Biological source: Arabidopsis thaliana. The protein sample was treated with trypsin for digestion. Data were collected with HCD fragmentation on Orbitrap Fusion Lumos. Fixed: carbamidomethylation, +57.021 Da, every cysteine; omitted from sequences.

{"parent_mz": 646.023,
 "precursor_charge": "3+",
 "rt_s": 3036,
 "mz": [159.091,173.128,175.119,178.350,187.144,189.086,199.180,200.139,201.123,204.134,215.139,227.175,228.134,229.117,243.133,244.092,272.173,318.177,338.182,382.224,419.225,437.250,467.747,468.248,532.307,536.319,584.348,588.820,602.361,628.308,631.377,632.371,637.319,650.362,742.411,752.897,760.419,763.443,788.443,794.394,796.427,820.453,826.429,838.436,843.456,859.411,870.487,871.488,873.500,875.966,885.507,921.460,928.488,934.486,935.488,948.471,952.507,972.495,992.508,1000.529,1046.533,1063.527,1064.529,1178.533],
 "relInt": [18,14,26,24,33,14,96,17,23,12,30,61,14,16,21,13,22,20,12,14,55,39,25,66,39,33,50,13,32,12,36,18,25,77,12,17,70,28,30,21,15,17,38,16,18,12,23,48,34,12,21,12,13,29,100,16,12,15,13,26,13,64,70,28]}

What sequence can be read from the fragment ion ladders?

Precursor: m/z 646.023; charge: 3+; neutral mass: 1935.047 Da.

From the C-terminus, the y series, with water plus one proton (19.018) as its origin:
y2 204.134: +185.116 = a gap that fits G + K (order open)
y3 318.177: +114.043 = N
y4 419.225: +101.048 = T
y5 532.307: +113.082 = L/I
y6 631.377: +99.070 = V
y7 760.419: +129.042 = E
y8 873.500: +113.081 = L/I
Difference between MH+ and the last y ion: 1062.55 = a gap (residues unknown)

b-ion series, N-terminus onward, starting at 1.007 (a proton):
b 338.182: +337.175 = a gap (residues unknown)
b 437.250: +99.068 = V
b 536.319: +99.069 = V
b 650.362: +114.043 = N
b 763.443: +113.081 = L/I
b 820.453: +57.010 = G
b 935.488: +115.035 = D

Between the cleavages of b 935.488 and y 873.500, by the precursor mass: 128.07 = Q

Sequence with mass gaps: [337.175 Da]VVNLGDQLEVLTN[185.116 Da]. Any L could be I.

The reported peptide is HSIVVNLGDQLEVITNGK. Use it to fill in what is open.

337.175 = HSI (calculated 337.175)
185.116 = GK (calculated 185.116)
The whole peptide comes to 1935.043 Da, against 1935.047 measured.

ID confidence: very strong, 99%
Explained peaks: 204.134 is y2, 318.177 is y3, 419.225 is y4, 532.307 is y5, 631.377 is y6, 760.419 is y7, 873.500 is y8, 338.182 is b3, 437.250 is b4, 536.319 is b5, 650.362 is b6, 763.443 is b7, 382.224 is b7^2+, 820.453 is b8, 935.488 is b9, 468.248 is b9^2+, 588.820 is b11^2+, 742.411 is y7-18, 1046.533 is b10-17